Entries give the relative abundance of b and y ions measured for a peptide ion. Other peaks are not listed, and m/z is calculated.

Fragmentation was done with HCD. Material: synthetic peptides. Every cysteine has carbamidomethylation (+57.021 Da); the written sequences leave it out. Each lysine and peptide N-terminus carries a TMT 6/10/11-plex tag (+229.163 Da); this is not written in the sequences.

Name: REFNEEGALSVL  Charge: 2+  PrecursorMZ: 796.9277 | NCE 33
132.102	2	y1
231.170	10	y2
318.202	2	y3
386.271	2	b1
515.314	2	b2
517.759	12	b6^2
546.270	14	b7^2
581.788	52	b8^2
638.330	63	b9^2
662.382	1	b3
681.846	100	b10^2
731.380	26	b11^2
776.425	2	b4
905.468	2	b5
1034.510	3	b6
1091.532	2	b7
1162.569	9	b8
1275.653	6	b9
1362.685	6	b10

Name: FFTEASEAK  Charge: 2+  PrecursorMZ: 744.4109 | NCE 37
376.276	57	y1
377.239	100	b1
447.313	69	y2
524.307	52	b2
576.355	22	y3
625.355	32	b3
663.387	44	y4
734.425	48	y5
754.397	65	b4
825.434	39	b5
863.467	24	y6
912.466	25	b6
964.515	32	y7
1041.509	29	b7
1111.583	32	y8
1112.546	23	b8

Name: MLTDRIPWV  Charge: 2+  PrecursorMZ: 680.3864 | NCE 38
118.086	2	y1
304.166	14	y2
361.211	35	b1
401.218	40	y3
423.739	100	b5^2
474.295	26	b2
480.281	14	b6^2
514.302	5	y4
528.807	12	b7^2
575.342	12	b3
621.847	22	b8^2
670.404	39	y5
690.369	34	b4
785.430	7	y6
846.471	7	b5
886.478	13	y7
999.562	26	y8

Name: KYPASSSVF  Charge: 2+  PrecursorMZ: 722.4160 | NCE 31
166.086	3	y1
265.155	4	y2
459.794	10	b4^2
503.310	13	b5^2
546.826	26	b6^2
587.428	11	b1
590.342	100	b7^2
639.877	51	b8^2
694.341	3	y7
750.491	9	b2
857.404	3	y8
918.581	3	b4
1005.613	3	b5
1092.645	3	b6
1179.677	6	b7

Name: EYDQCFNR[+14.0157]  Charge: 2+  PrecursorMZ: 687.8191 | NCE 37
189.135	66	y1
303.178	8	y2
359.213	48	b1
450.246	7	y3
522.276	20	b2
610.277	8	y4
637.303	100	b3
738.335	71	y5
765.362	35	b4
853.362	10	y6
925.392	35	b5
1016.425	22	y7
1072.461	10	b6
1186.504	14	b7

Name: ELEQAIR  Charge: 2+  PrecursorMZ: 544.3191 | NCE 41
175.119	83	y1
288.203	18	y2
359.213	33	b1
472.297	30	b2
487.299	30	y4
601.339	70	b3
616.341	9	y5
729.398	100	b4
800.435	56	b5

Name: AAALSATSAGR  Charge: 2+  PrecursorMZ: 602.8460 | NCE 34
175.119	65	y1
232.140	9	y2
301.207	100	b1
303.178	11	y3
372.244	70	b2
390.210	10	y4
443.282	63	b3
491.257	9	y5
556.366	57	b4
562.294	18	y6
643.398	38	b5
649.326	38	y7
714.435	28	b6
762.410	27	y8
815.482	22	b7
833.448	32	y9
902.514	11	b8
904.485	51	y10
973.552	8	b9
1030.573	17	b10

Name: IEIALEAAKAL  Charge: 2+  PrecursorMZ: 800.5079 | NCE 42
343.254	43	b1
472.297	100	b2
560.397	21	y3
585.381	42	b3
629.384	4	y10^2
631.434	19	y4
656.418	62	b4
699.442	16	b9^2
702.471	23	y5
734.961	6	b10^2
769.502	24	b5
831.514	15	y6
898.545	34	b6
944.598	11	y7
969.582	21	b7
1015.635	15	y8
1040.619	12	b8
1128.719	7	y9
1257.762	7	y10

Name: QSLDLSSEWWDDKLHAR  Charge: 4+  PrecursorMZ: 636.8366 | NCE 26
423.902	5	y8^3
427.282	11	y5^2
445.261	16	b2
484.796	11	y6^2
485.928	16	y9^3
542.309	32	y7^2
557.953	11	y11^3
558.345	5	b3
586.964	11	y12^3
635.349	74	y8^2
673.372	100	b4
728.388	74	y9^2
786.456	32	b5
792.910	26	y10^2
836.426	47	y11^2
873.488	16	b6
879.942	47	y12^2
936.484	5	y13^2
960.520	5	b7
993.997	5	y14^2
1089.562	16	b8

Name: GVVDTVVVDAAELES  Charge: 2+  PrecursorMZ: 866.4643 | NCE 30
235.092	5	y2
348.177	5	y3
386.260	5	b2
485.328	6	b3
600.355	13	b4
701.403	21	b5
800.472	100	b6
899.540	76	b7
998.608	34	b8
1113.635	21	b9
1184.672	21	b10
1255.710	10	b11
1384.752	13	b12

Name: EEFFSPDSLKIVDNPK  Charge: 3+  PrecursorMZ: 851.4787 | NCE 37
359.213	37	b1
376.276	42	y1
473.328	100	y2
488.255	53	b2
587.371	89	y3
635.324	40	b3
636.408	14	y7^2
692.950	7	y8^2
702.398	28	y4
736.466	64	y9^2
782.392	39	b4
793.980	2	y10^2
801.467	30	y5
819.943	63	b10^2
842.506	25	y11^2
869.424	41	b5
876.485	28	b11^2
886.022	15	y12^2
914.551	21	y6
926.019	13	b12^2
959.556	10	y13^2
983.532	65	b13^2
1033.090	9	y14^2
1040.554	19	b14^2
1081.504	38	b7
1089.080	3	b15^2
1097.612	16	y15^2
1168.536	8	b8
1271.809	4	y7
1281.620	7	b9
1471.925	1	y9
1638.878	1	b10
1684.005	2	y11
1966.057	2	b13

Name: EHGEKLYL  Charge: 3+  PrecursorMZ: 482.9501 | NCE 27
132.102	5	y1
248.639	18	b2^2
277.150	15	b3^2
295.165	31	y2
341.672	28	b4^2
359.213	5	b1
496.272	21	b2
520.300	56	b5^2
576.843	100	b6^2
658.374	15	b7^2
765.507	8	y4
951.571	3	y6

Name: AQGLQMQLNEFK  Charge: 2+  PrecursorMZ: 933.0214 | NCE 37
301.207	76	b1
376.276	84	y1
429.266	63	b2
486.287	68	b3
523.344	70	y2
599.371	60	b4
652.387	32	y3
727.430	100	b5
766.430	54	y4
858.471	47	b6
879.514	39	y5
986.529	58	b7
1007.572	23	y6
1099.613	21	b8
1138.613	27	y7
1213.656	19	b9
1266.671	17	y8
1342.699	18	b10
1379.755	5	y9
1436.777	14	y10
1489.767	7	b11
1564.835	5	y11